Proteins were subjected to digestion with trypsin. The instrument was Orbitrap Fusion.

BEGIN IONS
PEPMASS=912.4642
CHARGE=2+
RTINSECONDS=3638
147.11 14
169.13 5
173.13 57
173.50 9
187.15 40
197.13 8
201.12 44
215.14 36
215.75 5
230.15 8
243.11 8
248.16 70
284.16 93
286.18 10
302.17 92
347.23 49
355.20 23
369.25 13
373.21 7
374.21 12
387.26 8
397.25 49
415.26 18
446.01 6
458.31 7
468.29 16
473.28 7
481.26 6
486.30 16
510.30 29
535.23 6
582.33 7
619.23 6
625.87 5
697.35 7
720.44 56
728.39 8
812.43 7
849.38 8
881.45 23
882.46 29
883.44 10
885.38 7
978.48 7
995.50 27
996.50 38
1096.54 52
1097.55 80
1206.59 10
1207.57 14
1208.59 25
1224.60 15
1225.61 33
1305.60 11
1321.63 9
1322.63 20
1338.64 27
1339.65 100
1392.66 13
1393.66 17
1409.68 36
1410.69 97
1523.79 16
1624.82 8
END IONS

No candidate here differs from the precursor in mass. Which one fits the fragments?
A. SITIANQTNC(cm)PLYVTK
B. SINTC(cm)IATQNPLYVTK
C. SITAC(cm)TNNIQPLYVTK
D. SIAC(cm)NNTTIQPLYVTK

Final answer: A, SITIANQTNC(cm)PLYVTK. Matched fragment ions of the b and y series: 16 for A, 6 for B, 8 for C and 6 for D.

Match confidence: 0.99
Peak assignments: y(1) = 147.11; a(2) = 173.13; internal IT-CO = 187.15; internal IT-H2O = 197.13; b(2) = 201.12; internal IT = 215.14; y(2)-H2O = 230.15; internal NQ = 243.11; y(2) = 248.16; b(3)-H2O = 284.16; internal TIA = 286.18; b(3) = 302.17; y(3) = 347.23; internal PLY = 374.21; a(4) = 387.26; b(4)-H2O = 397.25; b(4) = 415.26; b(5)-H2O = 468.29; internal PLYV = 473.28; b(5) = 486.30; y(4) = 510.30; internal C(cm)PLY = 535.23; b(6)-H2O = 582.33; y(6) = 720.44; b(7) = 728.39; b(8)-NH3 = 812.43; y(7) = 881.45; y(8) = 995.50; y(9) = 1096.54; y(10)-H2O = 1206.59; y(10)-NH3 = 1207.57; y(10) = 1224.60; y(11)-NH3 = 1321.63; y(11) = 1338.64; y(12)-NH3 = 1392.66; y(12)-NH3 isotope = 1393.66; y(12) = 1409.68